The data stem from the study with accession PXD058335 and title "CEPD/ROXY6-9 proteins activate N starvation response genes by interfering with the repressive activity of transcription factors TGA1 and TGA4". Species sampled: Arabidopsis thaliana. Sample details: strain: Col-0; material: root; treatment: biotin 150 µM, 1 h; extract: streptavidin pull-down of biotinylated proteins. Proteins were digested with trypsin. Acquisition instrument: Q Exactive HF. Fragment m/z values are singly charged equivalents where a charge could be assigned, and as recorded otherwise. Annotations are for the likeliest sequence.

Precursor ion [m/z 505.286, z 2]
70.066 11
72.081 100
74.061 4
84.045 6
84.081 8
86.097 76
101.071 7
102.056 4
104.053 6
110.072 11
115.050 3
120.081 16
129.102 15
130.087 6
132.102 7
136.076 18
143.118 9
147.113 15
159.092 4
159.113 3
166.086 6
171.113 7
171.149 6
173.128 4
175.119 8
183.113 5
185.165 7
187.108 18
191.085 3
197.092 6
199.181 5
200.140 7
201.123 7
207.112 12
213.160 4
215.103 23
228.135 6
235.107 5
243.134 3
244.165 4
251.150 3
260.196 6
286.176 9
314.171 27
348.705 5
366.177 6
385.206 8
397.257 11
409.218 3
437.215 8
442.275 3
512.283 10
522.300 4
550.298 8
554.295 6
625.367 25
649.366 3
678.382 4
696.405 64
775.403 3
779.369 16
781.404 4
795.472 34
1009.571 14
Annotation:
m/z 72.081: V immonium
m/z 84.081: K-NH3 immonium
m/z 86.097: L/I immonium
m/z 110.072: H immonium
m/z 129.102: y1-H2O
m/z 130.087: y1-NH3
m/z 143.118: internal-VA-CO
m/z 147.113: y1
m/z 171.113: internal-VA
m/z 187.108: a2
m/z 197.092: b2-H2O
m/z 215.103: b2
m/z 251.150: internal-HL
m/z 260.196: y2
m/z 286.176: a3
m/z 314.171: b3
m/z 348.705: y6^2
m/z 366.177: internal-LDH
m/z 385.206: b4
m/z 397.257: y3
m/z 437.215: internal-ALDH
m/z 512.283: y4
m/z 625.367: y5
m/z 696.405: y6
m/z 795.472: y7
m/z 1009.571: parent
Interpretation: (fo)-SVVALDHLK
Confidence in the match: 75%
Not ruled out: S(fo)VVALDHLK - 15%
The site of the modification is ambiguous.
Protein's organism: Arabidopsis thaliana
Measured neutral mass: 1008.557 Da